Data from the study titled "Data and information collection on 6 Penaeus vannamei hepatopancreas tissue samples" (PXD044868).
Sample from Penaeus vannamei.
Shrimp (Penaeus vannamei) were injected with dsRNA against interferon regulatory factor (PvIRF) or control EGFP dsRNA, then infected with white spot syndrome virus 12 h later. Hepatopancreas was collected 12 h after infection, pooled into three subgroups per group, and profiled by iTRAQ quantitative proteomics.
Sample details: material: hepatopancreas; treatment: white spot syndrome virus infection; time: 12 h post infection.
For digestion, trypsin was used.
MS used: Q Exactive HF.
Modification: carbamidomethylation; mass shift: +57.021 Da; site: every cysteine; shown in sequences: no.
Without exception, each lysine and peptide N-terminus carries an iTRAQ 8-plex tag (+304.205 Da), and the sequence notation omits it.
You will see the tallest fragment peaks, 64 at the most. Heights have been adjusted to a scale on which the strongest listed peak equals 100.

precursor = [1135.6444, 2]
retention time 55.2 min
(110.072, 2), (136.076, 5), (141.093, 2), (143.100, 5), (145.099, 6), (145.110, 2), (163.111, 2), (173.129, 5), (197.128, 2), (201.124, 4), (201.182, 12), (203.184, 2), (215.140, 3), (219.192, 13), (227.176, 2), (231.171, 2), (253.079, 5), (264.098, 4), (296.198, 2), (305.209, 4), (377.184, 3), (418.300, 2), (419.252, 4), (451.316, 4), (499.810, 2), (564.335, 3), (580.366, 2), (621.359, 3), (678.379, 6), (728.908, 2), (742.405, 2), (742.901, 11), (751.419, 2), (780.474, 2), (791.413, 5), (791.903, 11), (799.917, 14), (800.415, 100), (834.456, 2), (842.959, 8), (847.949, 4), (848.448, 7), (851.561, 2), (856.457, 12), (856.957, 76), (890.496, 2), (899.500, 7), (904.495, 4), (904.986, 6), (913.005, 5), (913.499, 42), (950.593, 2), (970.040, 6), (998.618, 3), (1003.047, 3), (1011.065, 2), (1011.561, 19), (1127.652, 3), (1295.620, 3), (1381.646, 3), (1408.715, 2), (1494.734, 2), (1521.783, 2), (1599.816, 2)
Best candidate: NKFENNEDLLLTVL (confidence 99%)
Mods: only the fixed ones; Molecular formula: C88[13C]14H168N24[15N]2O31; Precursor mass error: -1.6 ppm; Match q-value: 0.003; Organism: Penaeus vannamei; Measured neutral mass: 2269.274 Da
Labelled peaks:
- int TV-CO, 173.129
- int LT-H2O, 197.128
- int TV, 201.124
- int LT, 215.140
- int LL, 227.176
- y2, 231.171
- b1, 419.252
- b7++, 742.901
- b8-H2O++, 791.413
- b8-NH3++, 791.903
- b8++, 800.415
- b9-H2O++, 847.949
- b9-NH3++, 848.448
- b2, 851.561
- b9++, 856.957
- b10-H2O++, 904.495
- b10-NH3++, 904.986
- b10++, 913.499
- b11++, 970.040
- b3, 998.618
- b8, 1599.816